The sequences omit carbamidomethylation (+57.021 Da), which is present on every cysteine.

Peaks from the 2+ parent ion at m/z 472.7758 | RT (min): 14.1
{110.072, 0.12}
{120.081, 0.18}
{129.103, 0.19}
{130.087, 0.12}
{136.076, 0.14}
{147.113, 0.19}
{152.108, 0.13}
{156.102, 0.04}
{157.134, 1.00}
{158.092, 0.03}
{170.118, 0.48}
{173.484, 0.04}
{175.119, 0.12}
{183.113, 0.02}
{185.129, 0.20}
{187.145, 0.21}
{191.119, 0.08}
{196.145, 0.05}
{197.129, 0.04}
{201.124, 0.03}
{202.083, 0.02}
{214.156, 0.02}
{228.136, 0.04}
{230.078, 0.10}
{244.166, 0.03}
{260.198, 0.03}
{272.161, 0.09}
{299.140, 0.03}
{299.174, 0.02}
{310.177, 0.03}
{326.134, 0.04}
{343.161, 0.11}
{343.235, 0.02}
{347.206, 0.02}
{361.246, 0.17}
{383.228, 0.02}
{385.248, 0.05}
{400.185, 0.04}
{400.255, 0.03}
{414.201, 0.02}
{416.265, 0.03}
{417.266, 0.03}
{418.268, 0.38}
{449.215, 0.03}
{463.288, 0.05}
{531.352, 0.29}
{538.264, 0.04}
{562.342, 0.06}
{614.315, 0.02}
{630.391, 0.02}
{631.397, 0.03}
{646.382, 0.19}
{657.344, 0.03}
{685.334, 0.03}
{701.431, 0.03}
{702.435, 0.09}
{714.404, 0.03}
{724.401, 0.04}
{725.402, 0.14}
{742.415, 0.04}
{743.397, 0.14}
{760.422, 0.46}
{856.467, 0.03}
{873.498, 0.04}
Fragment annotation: a2 at 157.13 | y6 at 760.42 | y3 at 418.27 | y4 at 531.35 | b2 at 185.13 | y1-H2O at 129.10 | y5 at 646.38 | y1 at 147.11 | y2 at 361.25 | y6-NH3 at 743.40 | y1-NH3 at 130.09 | internal-LND at 343.16 | internal-ND at 230.08 | internal-GK(hib) at 272.16 | internal-LGK(hib) at 385.25 | internal-LN at 228.14 | internal-NDLG at 400.19 | y6-H2O at 742.42 | y3-H2O at 400.26 | internal-GK(hib)-CO at 244.17 | b3 at 299.17 | internal-ND-CO at 202.08 | y2-H2O at 343.24 | b4 at 414.20
Hits:
1. ALNDLGK(hib)K: 90%
Molecular formula: C41H73N11O14
Calculated mass: 943.5338 Da
Mass error: +3.4 ppm
Share of listed intensity explained: 60%
Bonds covered: 6 of 7
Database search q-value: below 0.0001
Source protein: Heat shock 70 kDa protein 4L (Hspa4l, P48722)
Protein positions: 701-708
Order not fixed by the main ion series: A1-L2

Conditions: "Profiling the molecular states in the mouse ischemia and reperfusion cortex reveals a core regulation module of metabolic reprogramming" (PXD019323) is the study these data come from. The sample was taken from Mus musculus. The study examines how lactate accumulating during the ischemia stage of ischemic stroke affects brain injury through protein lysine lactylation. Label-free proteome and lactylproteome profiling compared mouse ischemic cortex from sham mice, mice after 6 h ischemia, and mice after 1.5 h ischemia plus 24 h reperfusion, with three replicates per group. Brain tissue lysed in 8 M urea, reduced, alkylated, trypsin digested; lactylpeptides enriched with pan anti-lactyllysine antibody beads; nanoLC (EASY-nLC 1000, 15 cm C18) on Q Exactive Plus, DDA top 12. The protease used was trypsin. Run on Q Exactive Plus, fragmented with HCD.